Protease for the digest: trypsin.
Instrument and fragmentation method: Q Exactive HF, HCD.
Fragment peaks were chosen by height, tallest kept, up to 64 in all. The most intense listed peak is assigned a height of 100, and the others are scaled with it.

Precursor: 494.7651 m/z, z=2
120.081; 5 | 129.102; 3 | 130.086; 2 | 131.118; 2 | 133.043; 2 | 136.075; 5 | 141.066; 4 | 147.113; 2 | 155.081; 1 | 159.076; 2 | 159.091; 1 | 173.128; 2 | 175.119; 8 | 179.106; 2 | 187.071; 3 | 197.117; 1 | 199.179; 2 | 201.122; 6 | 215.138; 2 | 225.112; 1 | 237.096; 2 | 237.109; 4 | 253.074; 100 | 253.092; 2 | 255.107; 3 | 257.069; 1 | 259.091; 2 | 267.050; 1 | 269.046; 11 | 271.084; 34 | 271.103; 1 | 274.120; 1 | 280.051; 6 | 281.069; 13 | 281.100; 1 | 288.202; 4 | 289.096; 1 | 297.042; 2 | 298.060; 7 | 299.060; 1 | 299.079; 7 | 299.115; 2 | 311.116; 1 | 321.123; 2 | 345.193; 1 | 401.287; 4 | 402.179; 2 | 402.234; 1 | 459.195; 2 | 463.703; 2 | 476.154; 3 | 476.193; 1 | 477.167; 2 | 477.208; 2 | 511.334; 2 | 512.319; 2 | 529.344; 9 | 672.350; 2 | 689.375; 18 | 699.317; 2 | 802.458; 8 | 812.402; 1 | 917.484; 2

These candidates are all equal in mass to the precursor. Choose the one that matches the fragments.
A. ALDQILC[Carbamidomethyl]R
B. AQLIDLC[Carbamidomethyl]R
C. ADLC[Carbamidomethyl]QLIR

Best fit: C

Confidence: secure
Ion assignments: 689.375 = y(5); 529.344 = y(4); 175.119 = y(1); 802.458 = y(6); 288.202 = y(2); 401.287 = y(3); 187.071 = b(2); 159.076 = a(2); 917.484 = y(7); 512.319 = y(4)-NH3; 133.043 = C(cam) immonium; 672.350 = y(5)-NH3; 511.334 = y(4)-H2O; 345.193 = y(5)^2